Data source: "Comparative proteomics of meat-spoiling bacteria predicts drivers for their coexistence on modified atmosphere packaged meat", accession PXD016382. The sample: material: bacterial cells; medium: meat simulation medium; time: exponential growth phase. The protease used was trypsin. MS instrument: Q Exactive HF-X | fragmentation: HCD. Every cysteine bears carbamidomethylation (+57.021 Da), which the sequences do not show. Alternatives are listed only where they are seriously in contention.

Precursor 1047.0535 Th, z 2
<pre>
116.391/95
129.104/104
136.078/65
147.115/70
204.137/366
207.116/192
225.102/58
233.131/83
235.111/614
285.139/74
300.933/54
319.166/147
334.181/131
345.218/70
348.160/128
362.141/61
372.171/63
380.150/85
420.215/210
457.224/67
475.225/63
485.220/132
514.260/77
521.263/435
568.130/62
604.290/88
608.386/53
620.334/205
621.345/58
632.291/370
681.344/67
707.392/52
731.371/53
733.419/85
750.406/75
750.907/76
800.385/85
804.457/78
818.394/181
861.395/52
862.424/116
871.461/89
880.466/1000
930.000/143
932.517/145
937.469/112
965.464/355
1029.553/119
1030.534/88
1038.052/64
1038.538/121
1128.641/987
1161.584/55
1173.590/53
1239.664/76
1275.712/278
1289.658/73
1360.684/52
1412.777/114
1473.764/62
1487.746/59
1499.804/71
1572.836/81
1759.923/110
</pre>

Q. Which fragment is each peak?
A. {"y1 +K": 147.115, "y2 +G": 204.137, "y3 +D": 319.166, "y4 +T": 420.215, "y5 +T": 521.263, "y6 +V": 620.334, "y7 +L": 733.419, "y8 +A": 804.457, "y10 +GA": 932.517, "y12 +PV": 1128.641, "y13 +F": 1275.712, "y14 +H": 1412.777, "y15 +S": 1499.804, "y15^2+": 750.406, "y17 +PY": 1759.923, "y17^2+": 880.466, "y18^2+ +V": 930.000, "b2 +AY": 235.111, "b3 +V": 334.181, "b7": 818.394, "b8 +F": 965.464, "b10 +PV": 1161.584, "b12 +GA": 1289.658, "b13 +A": 1360.684, "b14 +L": 1473.764, "b15 +V": 1572.836, "y1-H2O": 129.104, "y17-H2O^2+": 871.461, "b7-H2O": 800.385, "a2": 207.116, "a8": 937.469, "parent-H2O^2+": 1038.052, "parent-NH3^2+": 1038.538, "int SH": 225.102, "int HF": 285.139, "int PYS": 348.160, "int SHF": 372.171, "int PYSH": 485.220, "int PYSHF": 632.291, "immonium Y": 136.078, "y15^2+ M+1": 750.907}

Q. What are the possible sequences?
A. {"AYVPYSHFPVGAALVTTDGK": "99%"}

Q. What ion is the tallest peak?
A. The ion y17^2+ gives the peak at m/z 880.466; it corresponds to the last 17 residues (PYSHFPVGAALVTTDGK), charge 2+.

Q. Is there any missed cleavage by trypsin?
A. Zero missed sites.

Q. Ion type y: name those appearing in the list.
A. y1, y2, y3, y4, y5, y6, y7, y8, y10, y12, y13, y14, y15, y17 and y18.